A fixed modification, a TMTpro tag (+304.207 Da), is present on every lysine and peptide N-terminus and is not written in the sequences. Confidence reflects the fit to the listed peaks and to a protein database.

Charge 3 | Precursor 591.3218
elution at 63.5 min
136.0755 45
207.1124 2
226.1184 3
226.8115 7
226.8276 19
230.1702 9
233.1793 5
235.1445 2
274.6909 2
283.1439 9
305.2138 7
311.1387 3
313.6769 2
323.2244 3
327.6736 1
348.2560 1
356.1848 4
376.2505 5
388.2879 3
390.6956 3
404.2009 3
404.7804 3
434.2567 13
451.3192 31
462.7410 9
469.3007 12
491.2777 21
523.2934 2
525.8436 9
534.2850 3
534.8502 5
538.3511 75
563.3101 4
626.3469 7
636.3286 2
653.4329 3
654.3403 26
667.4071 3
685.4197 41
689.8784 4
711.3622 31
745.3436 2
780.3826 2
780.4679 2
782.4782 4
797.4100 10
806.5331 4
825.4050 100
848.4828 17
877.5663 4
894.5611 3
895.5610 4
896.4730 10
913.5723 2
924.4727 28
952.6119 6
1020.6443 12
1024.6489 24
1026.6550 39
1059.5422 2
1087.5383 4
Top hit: EGYGNVYFSK, very high
PTMs: only the fixed ones
Precursor error: -0.1 ppm
Intensity explained: 67%
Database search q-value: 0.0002
Taxon: Bdellovibrio bacteriovorus
Stretches of unproven order: none
Peak annotations: y1 +K = 451.3192; y2 +S = 538.3511; y3 +F = 685.4197; y4 +Y = 848.4828; b1 +E = 434.2567; b2 +G = 491.2777; b3 +Y = 654.3403; b4 +G = 711.3622; b5 +N = 825.4050; b6 +V = 924.4727; b7 +Y = 1087.5383; y3-H2O = 667.4071; b3-H2O = 636.3286; a3 = 626.3469; a5 = 797.4100; a6 = 896.4730; a7 = 1059.5422; internal YF-CO = 283.1439; internal YF = 311.1387; imm. Y = 136.0755; tag ion = 305.2138

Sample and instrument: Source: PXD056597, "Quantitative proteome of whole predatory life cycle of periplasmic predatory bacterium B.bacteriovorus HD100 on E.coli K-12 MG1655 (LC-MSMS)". Taxonomy: Bdellovibrio bacteriovorus HD100. Cell pellets boiled in SDS/DTT, SP3 cleanup, trypsin digestion, TMTpro 18-plex labelling with pooled reference, high-pH reversed-phase prefractionation into 9 pools, nano-LC C18 DDA on Orbitrap with HCD. The enzyme used for digestion was trypsin. Instrument used: Orbitrap Fusion Lumos.